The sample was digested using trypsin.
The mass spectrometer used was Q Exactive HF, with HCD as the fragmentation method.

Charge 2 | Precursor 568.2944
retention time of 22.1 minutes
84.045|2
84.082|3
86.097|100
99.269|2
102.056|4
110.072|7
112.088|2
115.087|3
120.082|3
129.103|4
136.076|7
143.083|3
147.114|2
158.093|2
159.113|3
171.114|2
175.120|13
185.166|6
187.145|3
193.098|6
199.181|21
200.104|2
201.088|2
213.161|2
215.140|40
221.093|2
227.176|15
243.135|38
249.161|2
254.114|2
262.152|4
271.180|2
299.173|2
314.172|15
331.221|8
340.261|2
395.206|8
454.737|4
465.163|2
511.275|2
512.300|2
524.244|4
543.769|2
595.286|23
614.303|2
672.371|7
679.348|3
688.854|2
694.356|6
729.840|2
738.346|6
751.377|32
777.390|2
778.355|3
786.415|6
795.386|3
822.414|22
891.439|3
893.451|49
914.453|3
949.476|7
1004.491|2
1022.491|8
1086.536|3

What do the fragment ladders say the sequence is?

At charge 2+, a precursor m/z of 568.2944 gives a neutral mass of 1134.574 Da.

From a start of water plus a proton (19.018), the y ions read from the C-terminal end:
y1 175.120: +156.102 = R
y3 395.206: +220.086 = a gap that could be G + Y
y4 524.244: +129.038 = E
y5 595.286: +71.042 = A
y6 694.356: +99.070 = V
y7 751.377: +57.021 = G
y8 822.414: +71.037 = A
y9 893.451: +71.037 = A
y10 1022.491: +129.040 = E
Going from the last y ion to the whole peptide (MH+): 113.09 = L/I

Starting from a proton (1.007), the b series reads from the N-terminus:
b2 243.135: +242.128 = a gap that could be E + L/I, or K + N
b3 314.172: +71.037 = A

What the steps support is LEAAGVAE<220.086>R; they leave the rest open. L is written for L/I.

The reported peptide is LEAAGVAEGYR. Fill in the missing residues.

Gap 220.086 -> GY (220.085)
Peptide mass: 1134.567 Da (calculated).

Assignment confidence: firm, 99%
Identified fragments: 84.045: imm E-H2O; 86.097: imm L/I; 102.056: imm E; 112.088: imm R-NH3; 115.087: internal AA-CO; 136.076: imm Y; 143.083: internal AA; 158.093: y_1-NH3+; 171.114: internal VA; 175.120: y_1+; 193.098: internal GY-CO; 200.104: internal AAG; 201.088: internal EA; 215.140: a_2+; 221.093: internal GY; 243.135: b_2+; 299.173: internal AAGV; 314.172: b_3+; 395.206: y_3+; 524.244: y_4+; 595.286: y_5+; 694.356: y_6+; 751.377: y_7+; 822.414: y_8+; 893.451: y_9+; 1004.491: y_10-H2O+; 1022.491: y_10+